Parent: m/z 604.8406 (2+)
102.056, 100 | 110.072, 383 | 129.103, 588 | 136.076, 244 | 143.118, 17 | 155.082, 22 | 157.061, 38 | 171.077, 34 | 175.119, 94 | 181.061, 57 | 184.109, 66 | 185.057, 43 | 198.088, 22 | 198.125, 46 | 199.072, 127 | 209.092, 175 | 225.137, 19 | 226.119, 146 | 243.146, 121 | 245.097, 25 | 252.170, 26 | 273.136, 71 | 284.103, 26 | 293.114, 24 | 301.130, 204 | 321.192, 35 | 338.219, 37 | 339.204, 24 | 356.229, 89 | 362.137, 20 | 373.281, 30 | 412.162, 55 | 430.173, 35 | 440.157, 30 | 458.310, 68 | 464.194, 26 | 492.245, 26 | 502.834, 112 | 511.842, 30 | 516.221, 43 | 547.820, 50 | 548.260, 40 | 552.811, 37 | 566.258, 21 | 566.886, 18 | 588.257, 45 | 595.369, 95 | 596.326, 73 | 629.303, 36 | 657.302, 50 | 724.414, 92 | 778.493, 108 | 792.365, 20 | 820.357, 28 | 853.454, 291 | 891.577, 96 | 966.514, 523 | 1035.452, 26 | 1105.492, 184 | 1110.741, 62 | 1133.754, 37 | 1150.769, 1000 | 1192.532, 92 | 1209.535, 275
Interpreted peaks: 102.056 (imm(E)); 110.072 (imm(H)); 175.119 (y1+); 225.137 (b2-H2O+); 226.119 (b2-NH3+); 243.146 (b2+); 338.219 (b3-H2O+); 339.204 (b3-NH3+); 356.229 (b3+); 458.310 (y4+); 547.820 (y9++); 595.369 (y5+); 596.326 (p-NH3++); 724.414 (y6+); 853.454 (y7+)
Best hit: NKLEEHGLLR
Estimated probability: 0.99
Mods: none | Molecular formula: C52H89N17O16 | Theoretical neutral mass: 1207.6673 Da | Share of listed intensity explained: 25% | Bond coverage: 7 of 9 | Protein's organism: Bacillus subtilis

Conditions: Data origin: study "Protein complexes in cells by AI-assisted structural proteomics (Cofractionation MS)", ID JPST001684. The sample originates from Bacillus subtilis subsp. subtilis str. 168. Sample conditions: strain: 168. Digest: trypsin. The instrument was Q Exactive.